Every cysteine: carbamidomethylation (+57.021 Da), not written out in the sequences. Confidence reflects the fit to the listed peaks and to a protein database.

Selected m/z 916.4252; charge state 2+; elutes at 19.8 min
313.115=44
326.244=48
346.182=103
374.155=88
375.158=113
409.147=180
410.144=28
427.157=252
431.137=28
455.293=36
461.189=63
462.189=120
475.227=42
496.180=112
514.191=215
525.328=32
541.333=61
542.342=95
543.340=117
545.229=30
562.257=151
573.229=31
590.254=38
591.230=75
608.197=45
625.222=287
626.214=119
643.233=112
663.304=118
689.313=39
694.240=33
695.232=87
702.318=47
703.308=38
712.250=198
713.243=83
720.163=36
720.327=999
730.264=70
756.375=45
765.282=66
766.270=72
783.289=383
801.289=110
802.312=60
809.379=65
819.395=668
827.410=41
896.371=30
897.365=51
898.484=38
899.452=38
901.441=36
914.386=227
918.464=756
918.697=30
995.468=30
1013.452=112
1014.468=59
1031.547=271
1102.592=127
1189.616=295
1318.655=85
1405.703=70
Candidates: {"(-17.03)-QGGSNSESAIVVGTSEGNR": "99%"}
Elemental formula: C72H118N24O32 | Monoisotopic mass: 1830.8344 Da | Explained intensity: 76% | Backbone bonds with an ion: 13 of 18 | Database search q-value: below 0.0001 | Protein match: LysM domain protein (MXAN_0563, Q1DEU1) | Position in protein: 119-137 | Taxon: Myxococcus xanthus
Peak assignments:
313.115=44 = b4
326.244=48 = unknown
346.182=103 = y3
374.155=88 = unknown
375.158=113 = unknown
409.147=180 = b5-H2O
410.144=28 = unknown
427.157=252 = b5
431.137=28 = unknown
455.293=36 = unknown
461.189=63 = unknown
462.189=120 = unknown
475.227=42 = y4
496.180=112 = b6-H2O
514.191=215 = b6
525.328=32 = unknown
541.333=61 = unknown
542.342=95 = unknown
543.340=117 = unknown
545.229=30 = y5-NH3
562.257=151 = y5
573.229=31 = unknown
590.254=38 = unknown
591.230=75 = unknown
608.197=45 = unknown
625.222=287 = b7-H2O
626.214=119 = unknown
643.233=112 = b7
663.304=118 = y6
689.313=39 = unknown
694.240=33 = unknown
695.232=87 = unknown
702.318=47 = y7-H2O
703.308=38 = y7-NH3
712.250=198 = b8-H2O
713.243=83 = b8-NH3
720.163=36 = unknown
720.327=999 = y7
730.264=70 = b8
756.375=45 = unknown
765.282=66 = unknown
766.270=72 = unknown
783.289=383 = b9-H2O
801.289=110 = unknown
802.312=60 = unknown
809.379=65 = unknown
819.395=668 = y8
827.410=41 = unknown
896.371=30 = b10-H2O
897.365=51 = b10-NH3
898.484=38 = unknown
899.452=38 = unknown
901.441=36 = y9-NH3
914.386=227 = b10
918.464=756 = y9
918.697=30 = unknown
995.468=30 = unknown
1013.452=112 = b11
1014.468=59 = unknown
1031.547=271 = y10
1102.592=127 = y11
1189.616=295 = y12
1318.655=85 = y13
1405.703=70 = y14

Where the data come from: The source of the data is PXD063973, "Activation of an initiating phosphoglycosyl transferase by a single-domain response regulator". Organism of origin: Myxococcus xanthus DK 1622. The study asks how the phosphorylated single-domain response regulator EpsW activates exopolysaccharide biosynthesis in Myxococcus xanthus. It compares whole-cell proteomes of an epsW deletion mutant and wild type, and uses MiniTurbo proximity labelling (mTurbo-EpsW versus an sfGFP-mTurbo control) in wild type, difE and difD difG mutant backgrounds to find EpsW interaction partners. Recorded for this sample: strain: DK1622 background; material: cells. For digestion, trypsin was used. Precursors were fragmented using HCD; instrument: Orbitrap Exploris 480.